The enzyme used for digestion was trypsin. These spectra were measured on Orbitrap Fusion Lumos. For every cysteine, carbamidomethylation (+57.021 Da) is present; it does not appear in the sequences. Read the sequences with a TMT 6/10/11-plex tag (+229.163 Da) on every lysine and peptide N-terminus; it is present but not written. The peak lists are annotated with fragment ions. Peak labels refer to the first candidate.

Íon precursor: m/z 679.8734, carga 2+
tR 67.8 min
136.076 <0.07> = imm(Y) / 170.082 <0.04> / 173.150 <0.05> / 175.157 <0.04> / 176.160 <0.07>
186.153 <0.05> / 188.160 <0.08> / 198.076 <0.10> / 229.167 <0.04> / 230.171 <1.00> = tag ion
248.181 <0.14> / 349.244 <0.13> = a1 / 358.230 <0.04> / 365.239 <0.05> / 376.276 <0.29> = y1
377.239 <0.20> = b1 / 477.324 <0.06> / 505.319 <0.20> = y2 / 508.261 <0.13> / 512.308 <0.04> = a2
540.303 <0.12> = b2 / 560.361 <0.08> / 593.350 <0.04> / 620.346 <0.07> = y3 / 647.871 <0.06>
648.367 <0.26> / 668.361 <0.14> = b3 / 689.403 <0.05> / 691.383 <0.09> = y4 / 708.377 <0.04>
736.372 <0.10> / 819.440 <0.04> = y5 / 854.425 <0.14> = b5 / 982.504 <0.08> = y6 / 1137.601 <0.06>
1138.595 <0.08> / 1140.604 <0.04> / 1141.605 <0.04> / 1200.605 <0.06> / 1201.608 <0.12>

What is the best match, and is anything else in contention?
FYQADEK (0.99)